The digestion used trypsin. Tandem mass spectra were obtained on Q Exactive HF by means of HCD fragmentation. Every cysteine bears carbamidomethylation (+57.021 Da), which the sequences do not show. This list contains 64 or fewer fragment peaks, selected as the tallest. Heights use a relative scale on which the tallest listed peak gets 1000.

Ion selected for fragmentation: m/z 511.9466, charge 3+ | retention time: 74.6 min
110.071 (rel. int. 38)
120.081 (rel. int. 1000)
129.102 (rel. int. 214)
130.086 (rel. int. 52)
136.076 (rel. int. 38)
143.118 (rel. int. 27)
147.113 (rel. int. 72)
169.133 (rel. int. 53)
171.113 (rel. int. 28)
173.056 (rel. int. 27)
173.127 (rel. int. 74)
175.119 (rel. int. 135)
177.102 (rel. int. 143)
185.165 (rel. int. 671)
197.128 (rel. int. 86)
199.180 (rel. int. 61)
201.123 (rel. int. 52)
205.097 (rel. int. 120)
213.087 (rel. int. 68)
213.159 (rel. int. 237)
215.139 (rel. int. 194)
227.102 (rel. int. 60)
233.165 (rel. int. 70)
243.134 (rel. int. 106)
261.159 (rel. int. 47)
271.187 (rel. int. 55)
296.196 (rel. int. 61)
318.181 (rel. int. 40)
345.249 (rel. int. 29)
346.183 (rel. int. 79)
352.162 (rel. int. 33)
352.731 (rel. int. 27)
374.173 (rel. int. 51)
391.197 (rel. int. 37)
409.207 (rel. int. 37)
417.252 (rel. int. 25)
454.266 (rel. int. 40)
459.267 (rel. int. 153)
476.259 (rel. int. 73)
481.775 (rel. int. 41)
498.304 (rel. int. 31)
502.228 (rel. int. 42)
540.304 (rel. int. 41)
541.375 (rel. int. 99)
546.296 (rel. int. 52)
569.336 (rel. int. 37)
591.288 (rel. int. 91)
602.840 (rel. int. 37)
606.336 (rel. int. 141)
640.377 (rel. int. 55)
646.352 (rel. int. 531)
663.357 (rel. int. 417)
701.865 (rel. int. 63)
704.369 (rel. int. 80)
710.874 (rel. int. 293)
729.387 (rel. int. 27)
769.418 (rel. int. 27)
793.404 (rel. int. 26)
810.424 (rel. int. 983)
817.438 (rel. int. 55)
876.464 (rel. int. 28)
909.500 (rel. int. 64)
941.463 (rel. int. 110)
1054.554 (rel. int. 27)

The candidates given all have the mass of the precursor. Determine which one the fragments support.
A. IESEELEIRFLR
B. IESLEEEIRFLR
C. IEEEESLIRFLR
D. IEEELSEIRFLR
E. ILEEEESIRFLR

Option B: IESLEEEIRFLR.

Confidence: 0.99
Peak annotations: {"120.081": "imm(F)", "175.119": "y1+", "215.139": "a2+", "243.134": "b2+", "352.731": "y5++", "417.252": "y6++", "481.775": "y7++", "546.296": "y8++", "602.840": "y9++", "646.352": "y10++", "701.865": "y11-H2O++", "710.874": "y11++"}